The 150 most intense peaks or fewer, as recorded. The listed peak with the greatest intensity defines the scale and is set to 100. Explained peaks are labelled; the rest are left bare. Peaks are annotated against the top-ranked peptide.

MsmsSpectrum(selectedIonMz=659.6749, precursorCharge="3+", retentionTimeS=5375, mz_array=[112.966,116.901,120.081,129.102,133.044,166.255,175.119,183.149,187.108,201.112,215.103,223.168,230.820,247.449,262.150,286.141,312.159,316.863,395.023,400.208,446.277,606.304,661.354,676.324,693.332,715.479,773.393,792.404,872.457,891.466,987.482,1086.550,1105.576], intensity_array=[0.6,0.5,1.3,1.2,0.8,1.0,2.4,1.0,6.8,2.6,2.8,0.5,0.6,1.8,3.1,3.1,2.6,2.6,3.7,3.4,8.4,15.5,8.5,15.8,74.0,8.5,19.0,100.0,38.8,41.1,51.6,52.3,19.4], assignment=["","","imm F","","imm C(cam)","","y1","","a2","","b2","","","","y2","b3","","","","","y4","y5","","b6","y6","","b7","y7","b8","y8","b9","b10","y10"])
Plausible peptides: {"DVAFKDPVDVVVSC[+57.0215]LASR": 0.99}
PTMs: carbamidomethylation on C14
Chemical formula: C86H141N23O28S
Precursor mass error: -0.4 ppm
Matched intensity: 92%
Bonds covered: 13 of 17
Protein match: Divinyl chlorophyllide a 8-vinyl-reductase, chloroplastic (CHLRE_01g042800v5, A8HMQ3)
Protein positions: 152-169
Taxon: Chlamydomonas reinhardtii
Observed mass: 1976.003 Da

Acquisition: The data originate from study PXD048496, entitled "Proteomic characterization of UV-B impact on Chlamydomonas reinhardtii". Species of origin: Chlamydomonas reinhardtii. Digestion enzyme: trypsin. For these measurements the instrument was Q Exactive HF.